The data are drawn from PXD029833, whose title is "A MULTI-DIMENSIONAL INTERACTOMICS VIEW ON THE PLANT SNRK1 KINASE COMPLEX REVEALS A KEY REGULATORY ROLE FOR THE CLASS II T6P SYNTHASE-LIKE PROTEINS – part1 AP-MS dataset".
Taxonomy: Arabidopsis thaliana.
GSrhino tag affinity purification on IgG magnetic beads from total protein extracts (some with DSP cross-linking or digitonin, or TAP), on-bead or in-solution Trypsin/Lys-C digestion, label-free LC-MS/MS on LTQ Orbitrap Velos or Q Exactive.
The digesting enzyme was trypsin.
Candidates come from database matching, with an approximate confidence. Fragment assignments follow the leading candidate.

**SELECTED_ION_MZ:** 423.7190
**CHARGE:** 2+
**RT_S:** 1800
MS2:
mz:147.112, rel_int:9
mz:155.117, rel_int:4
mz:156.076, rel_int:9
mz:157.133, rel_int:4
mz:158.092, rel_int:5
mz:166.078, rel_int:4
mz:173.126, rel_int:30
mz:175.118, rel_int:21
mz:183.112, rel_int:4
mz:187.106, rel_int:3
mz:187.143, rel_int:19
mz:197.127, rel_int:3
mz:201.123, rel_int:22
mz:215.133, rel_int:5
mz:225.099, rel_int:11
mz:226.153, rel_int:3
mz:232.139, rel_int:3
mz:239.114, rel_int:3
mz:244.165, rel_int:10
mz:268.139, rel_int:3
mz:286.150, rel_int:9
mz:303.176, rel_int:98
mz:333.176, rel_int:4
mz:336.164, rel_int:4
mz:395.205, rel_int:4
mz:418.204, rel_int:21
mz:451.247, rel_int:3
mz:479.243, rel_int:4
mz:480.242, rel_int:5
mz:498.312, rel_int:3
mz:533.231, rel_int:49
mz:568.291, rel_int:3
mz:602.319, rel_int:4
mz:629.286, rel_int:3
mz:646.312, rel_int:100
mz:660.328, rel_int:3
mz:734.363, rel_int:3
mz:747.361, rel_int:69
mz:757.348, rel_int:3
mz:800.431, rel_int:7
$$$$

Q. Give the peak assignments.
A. {"y(1)": 175.118, "y(2)": 303.176, "y(3)": 418.204, "y(4)": 533.231, "y(5)": 646.312, "y(6)": 747.361, "b(2)": 201.123, "y(1)-NH3": 158.092, "y(2)-NH3": 286.150, "y(5)-NH3": 629.286, "b(2)-H2O": 183.112, "a(2)": 173.126}

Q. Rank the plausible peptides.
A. VTLDDQR 99%

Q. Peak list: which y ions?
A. y1, y2, y3, y4, y5 and y6.

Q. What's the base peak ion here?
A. The ion at m/z 646.312 is y(5), corresponding to the last 5 residues (LDDQR), charge 1+.

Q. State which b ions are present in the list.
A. b2.